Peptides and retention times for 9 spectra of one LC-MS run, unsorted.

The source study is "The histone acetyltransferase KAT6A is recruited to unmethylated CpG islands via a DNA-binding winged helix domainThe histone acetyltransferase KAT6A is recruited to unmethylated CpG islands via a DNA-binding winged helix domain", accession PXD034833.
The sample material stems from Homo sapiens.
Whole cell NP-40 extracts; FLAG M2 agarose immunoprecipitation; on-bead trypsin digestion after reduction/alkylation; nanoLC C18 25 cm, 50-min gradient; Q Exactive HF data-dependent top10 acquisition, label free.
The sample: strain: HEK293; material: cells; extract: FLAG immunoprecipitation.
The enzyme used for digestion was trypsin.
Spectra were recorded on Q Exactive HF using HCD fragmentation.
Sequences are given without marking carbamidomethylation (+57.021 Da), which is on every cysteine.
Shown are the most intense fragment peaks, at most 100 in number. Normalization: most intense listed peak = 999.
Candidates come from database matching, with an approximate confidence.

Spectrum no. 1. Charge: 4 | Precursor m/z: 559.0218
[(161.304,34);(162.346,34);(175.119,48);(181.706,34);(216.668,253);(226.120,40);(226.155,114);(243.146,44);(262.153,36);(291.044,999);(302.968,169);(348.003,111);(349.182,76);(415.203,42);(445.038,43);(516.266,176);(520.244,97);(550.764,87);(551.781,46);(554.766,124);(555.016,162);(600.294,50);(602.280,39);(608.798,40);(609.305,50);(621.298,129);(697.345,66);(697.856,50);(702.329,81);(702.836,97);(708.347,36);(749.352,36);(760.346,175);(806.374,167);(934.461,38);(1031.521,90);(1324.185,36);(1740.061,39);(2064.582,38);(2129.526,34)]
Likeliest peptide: KDENKVDGMNAPKGQTGNSSR [0.99]
Matched peaks: y(1) = 175.119 | y(2) = 262.153 | y(3) = 349.182 | y(5) = 520.244 | y(6) = 621.298 | y(7) = 749.352 | y(8) = 806.374 | y(9) = 934.461 | y(10) = 1031.521 | y(10)^2+ = 516.266 | y(11)^2+ = 551.781 | y(12)^2+ = 608.798 | y(14)^2+ = 702.836 | y(15)^2+ = 760.346 | y(20)^3+ = 702.329 | b(7)^2+ = 415.203 | y(12)-17^2+ = 600.294 | b(2)-18 = 226.120 | b(6)-17 = 697.345 | prec-17^4+ = 554.766 | int(PK) = 226.155 | int(NK) = 243.146 | prec-17^4+ 13C = 555.016 | y(12)^2+ 13C = 609.305
Retention time: 23.5 min

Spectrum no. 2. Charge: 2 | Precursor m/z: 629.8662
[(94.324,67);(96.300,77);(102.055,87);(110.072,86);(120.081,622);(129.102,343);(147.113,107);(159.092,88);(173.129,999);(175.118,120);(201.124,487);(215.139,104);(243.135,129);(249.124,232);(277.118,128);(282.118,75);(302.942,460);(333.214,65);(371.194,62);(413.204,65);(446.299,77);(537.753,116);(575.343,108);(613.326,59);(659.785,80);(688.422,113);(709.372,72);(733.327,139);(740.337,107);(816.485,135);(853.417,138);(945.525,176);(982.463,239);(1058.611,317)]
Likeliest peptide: TVLEQLELSVK [0.99]
Matched peaks: y(1) = 147.113 | y(3) = 333.214 | y(4) = 446.299 | y(5) = 575.343 | y(6) = 688.422 | y(7) = 816.485 | y(8) = 945.525 | y(9) = 1058.611 | b(2) = 201.124 | y(1)-18 = 129.102 | a(2) = 173.129 | int(LE-28) = 215.139 | int(LE) = 243.135 | int(LEQ) = 371.194 | imm E = 102.055
Retention time: 69.1 min

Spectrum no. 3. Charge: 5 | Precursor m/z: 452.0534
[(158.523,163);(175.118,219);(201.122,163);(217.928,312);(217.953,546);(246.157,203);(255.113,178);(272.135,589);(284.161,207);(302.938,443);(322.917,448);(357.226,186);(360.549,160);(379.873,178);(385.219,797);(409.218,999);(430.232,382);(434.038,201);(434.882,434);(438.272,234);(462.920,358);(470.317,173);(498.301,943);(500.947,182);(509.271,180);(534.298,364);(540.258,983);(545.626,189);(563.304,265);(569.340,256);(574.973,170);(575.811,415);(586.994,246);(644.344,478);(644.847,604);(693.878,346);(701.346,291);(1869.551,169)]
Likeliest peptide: DRLLASTLVHSVKKEQEFR [0.99]
Matched peaks: y(1) = 175.118 | y(9)^2+ = 575.811 | y(10)^2+ = 644.344 | y(11)^2+ = 693.878 | y(11)^3+ = 462.920 | y(13)^3+ = 534.298 | y(14)^3+ = 563.304 | y(15)^3+ = 586.994 | b(2) = 272.135 | b(3) = 385.219 | b(4) = 498.301 | b(5) = 569.340 | a(3) = 357.226 | y(10)^2+ 13C = 644.847
Retention time: 51.1 min

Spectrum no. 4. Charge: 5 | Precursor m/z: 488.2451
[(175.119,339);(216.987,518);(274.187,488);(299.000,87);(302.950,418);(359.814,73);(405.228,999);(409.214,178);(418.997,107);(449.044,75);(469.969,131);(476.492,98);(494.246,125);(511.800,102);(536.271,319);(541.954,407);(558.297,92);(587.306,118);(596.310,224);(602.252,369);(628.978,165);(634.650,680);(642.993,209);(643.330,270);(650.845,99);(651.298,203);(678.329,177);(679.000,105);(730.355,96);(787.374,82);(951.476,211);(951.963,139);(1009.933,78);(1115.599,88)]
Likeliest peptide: SENRDKKEKPKPDAYDMMVR [0.99]
Matched peaks: y(1) = 175.119 | y(2) = 274.187 | y(3) = 405.228 | y(4) = 536.271 | y(5) = 651.298 | b(5) = 602.252 | b(6) = 730.355 | b(8)^2+ = 494.246 | b(9) = 1115.599 | b(9)^2+ = 558.297 | b(14)^3+ = 541.954 | b(15)^3+ = 596.310 | b(16)^2+ = 951.476 | b(16)^3+ = 634.650 | b(17)^3+ = 678.329
Retention time: 35.2 min

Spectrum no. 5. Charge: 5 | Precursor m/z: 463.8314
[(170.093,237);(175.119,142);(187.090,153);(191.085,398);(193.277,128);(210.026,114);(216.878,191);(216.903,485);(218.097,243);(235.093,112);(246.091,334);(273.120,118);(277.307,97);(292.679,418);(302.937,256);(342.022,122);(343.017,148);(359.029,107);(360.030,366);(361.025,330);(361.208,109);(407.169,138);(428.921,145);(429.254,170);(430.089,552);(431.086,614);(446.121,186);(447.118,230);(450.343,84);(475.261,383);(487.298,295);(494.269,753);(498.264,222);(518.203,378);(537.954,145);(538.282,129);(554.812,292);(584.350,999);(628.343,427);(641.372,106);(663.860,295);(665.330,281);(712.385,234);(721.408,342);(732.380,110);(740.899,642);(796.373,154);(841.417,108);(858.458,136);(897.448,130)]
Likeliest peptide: NMSGQVSMGPAFIHHHPPKSR [0.99]
Matched peaks: y(1) = 175.119 | y(4) = 487.298 | y(5) = 584.350 | y(5)^2+ = 292.679 | y(6) = 721.408 | y(6)^2+ = 361.208 | y(8)^2+ = 498.264 | y(9)^2+ = 554.812 | y(10)^2+ = 628.343 | y(11)^2+ = 663.860 | y(12)^2+ = 712.385 | y(12)^3+ = 475.261 | y(13)^2+ = 740.899 | y(13)^3+ = 494.269 | y(14)^3+ = 537.954 | b(2) = 246.091 | b(5) = 518.203 | y(13)-17^2+ = 732.380 | y(15)-17^2+ = 841.417 | a(2) = 218.097 | int(SGQ) = 273.120
Retention time: 40.8 min

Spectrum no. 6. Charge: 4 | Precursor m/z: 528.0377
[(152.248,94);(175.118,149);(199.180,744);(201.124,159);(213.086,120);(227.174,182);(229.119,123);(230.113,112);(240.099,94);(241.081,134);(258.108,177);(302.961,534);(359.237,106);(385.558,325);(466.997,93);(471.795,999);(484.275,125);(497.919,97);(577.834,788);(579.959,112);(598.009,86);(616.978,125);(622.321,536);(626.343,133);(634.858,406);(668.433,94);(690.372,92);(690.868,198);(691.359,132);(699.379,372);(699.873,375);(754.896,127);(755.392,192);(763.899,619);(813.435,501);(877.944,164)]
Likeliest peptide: IIQEVEENPDLRKGEIAR [0.99]
Matched peaks: y(1) = 175.118 | y(3) = 359.237 | y(8)^2+ = 471.795 | y(10)^2+ = 577.834 | y(10)^3+ = 385.558 | y(11)^2+ = 634.858 | y(12)^2+ = 699.379 | y(13)^2+ = 763.899 | y(14)^2+ = 813.435 | y(15)^2+ = 877.944 | b(2) = 227.174 | b(4) = 484.275 | y(11)-17^2+ = 626.343 | y(12)-18^2+ = 690.372 | y(12)-17^2+ = 690.868 | y(13)-18^2+ = 754.896 | y(13)-17^2+ = 755.392 | a(2) = 199.180 | int(EV-28) = 201.124 | int(PD) = 213.086 | int(EV) = 229.119 | int(QE-28) = 230.113 | int(QE-18) = 240.099 | int(QE) = 258.108
Retention time: 48.0 min

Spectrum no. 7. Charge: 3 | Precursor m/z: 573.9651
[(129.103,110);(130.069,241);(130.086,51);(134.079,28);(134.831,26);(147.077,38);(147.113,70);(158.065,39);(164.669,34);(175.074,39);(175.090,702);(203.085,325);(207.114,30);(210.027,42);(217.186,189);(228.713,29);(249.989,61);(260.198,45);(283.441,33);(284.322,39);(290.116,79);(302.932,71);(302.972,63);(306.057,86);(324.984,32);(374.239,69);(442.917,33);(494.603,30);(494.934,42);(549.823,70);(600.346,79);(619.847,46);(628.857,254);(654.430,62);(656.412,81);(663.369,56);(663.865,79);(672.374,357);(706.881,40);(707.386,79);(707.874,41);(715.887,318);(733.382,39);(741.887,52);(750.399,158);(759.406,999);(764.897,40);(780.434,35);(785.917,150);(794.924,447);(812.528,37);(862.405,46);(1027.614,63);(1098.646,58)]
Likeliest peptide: MASSSGTATNRPGKNLK [0.99]
Matched peaks: y(1) = 147.113 | y(2) = 260.198 | y(3) = 374.239 | y(6) = 656.412 | y(10) = 1098.646 | y(10)^2+ = 549.823 | y(11)^2+ = 600.346 | y(12)^2+ = 628.857 | y(13)^2+ = 672.374 | y(14)^2+ = 715.887 | y(15)^2+ = 759.406 | y(16)^2+ = 794.924 | b(2) = 203.085 | b(3) = 290.116 | y(1)-18 = 129.103 | y(1)-17 = 130.086 | y(12)-18^2+ = 619.847 | y(13)-18^2+ = 663.369 | y(13)-17^2+ = 663.865 | y(14)-18^2+ = 706.881 | y(15)-18^2+ = 750.399 | y(16)-18^2+ = 785.917 | a(2) = 175.090
Retention time: 23.4 min

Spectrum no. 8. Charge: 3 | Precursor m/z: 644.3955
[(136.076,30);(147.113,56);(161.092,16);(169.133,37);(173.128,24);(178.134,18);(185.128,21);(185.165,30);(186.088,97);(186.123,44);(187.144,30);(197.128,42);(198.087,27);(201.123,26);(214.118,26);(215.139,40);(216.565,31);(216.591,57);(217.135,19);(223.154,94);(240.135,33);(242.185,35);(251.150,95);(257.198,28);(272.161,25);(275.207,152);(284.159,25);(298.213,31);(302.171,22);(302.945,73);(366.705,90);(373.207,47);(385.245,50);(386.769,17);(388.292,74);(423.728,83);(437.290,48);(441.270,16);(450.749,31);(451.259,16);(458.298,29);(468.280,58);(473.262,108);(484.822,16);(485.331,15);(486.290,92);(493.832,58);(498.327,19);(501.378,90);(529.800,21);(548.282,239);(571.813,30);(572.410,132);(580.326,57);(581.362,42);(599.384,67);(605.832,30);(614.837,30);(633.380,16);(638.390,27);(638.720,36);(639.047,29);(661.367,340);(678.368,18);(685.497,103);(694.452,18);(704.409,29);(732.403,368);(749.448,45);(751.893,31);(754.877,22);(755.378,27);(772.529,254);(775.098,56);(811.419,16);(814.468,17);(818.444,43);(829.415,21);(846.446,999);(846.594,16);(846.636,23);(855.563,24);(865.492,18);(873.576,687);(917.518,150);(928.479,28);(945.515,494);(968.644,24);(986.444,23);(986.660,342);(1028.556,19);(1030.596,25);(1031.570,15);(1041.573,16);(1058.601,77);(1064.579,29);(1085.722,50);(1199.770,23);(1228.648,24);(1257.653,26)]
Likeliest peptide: RLYDIANVLTSLALIKK [0.99]
Matched peaks: y(1) = 147.113 | y(2) = 275.207 | y(3) = 388.292 | y(4) = 501.378 | y(5) = 572.410 | y(6) = 685.497 | y(7) = 772.529 | y(7)^2+ = 386.769 | y(8) = 873.576 | y(8)^2+ = 437.290 | y(9) = 986.660 | y(9)^2+ = 493.832 | y(10) = 1085.722 | y(11) = 1199.770 | b(3)^2+ = 217.135 | b(4) = 548.282 | b(5) = 661.367 | b(6) = 732.403 | b(6)^2+ = 366.705 | b(7) = 846.446 | b(7)^2+ = 423.728 | b(8) = 945.515 | b(8)^2+ = 473.262 | b(9) = 1058.601 | b(9)^2+ = 529.800 | b(10)^2+ = 580.326 | y(2)-18 = 257.198 | y(8)-18 = 855.563 | y(9)-18 = 968.644 | b(7)-17 = 829.415 | b(8)-17 = 928.479 | b(9)-17 = 1041.573 | b(10)-17^2+ = 571.813 | b(11)-18^2+ = 614.837 | a(6) = 704.409 | a(8) = 917.518 | prec-18^3+ = 638.390 | prec-17^3+ = 638.720 | int(SL-28) = 173.128 | int(IA) = 185.128 | int(AN) = 186.088 | int(NV-28) = 186.123 | int(LT-28) = 187.144 | int(LT-18) = 197.128 | int(SL) = 201.123 | int(NV) = 214.118 | int(LT) = 215.139 | int(IK) = 242.185 | int(SLA) = 272.161 | int(LTS-18) = 284.159 | int(LAL) = 298.213 | int(LTS) = 302.171 | int(TSLA) = 373.207 | int(SLAL) = 385.245 | imm Y = 136.076
Retention time: 73.8 min

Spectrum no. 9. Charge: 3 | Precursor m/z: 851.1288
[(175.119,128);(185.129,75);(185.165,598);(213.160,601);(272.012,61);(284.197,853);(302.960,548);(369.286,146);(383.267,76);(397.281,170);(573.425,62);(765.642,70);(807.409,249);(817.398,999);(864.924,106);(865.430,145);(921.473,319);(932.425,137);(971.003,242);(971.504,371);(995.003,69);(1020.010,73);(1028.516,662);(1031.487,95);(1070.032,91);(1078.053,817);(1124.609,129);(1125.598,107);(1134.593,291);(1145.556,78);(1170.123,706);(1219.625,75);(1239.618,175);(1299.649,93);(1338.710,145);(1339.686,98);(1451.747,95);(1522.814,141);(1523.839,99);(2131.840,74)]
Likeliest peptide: LVAIVDVIDQNRALVDGPCTQVR [0.99]
Matched peaks: y(1) = 175.119 | y(7) = 817.398 | y(8) = 932.425 | y(9) = 1031.487 | y(14)^2+ = 807.409 | y(15)^2+ = 864.924 | y(16)^2+ = 921.473 | y(17)^2+ = 971.003 | y(18)^2+ = 1028.516 | y(19)^2+ = 1078.053 | y(20)^2+ = 1134.593 | b(2) = 213.160 | b(3) = 284.197 | b(4) = 397.281 | y(18)-17^2+ = 1020.010 | a(2) = 185.165 | a(4) = 369.286 | int(AI) = 185.129 | int(VAIV) = 383.267 | y(15)^2+ 13C = 865.430 | y(17)^2+ 13C = 971.504
Retention time: 70.5 min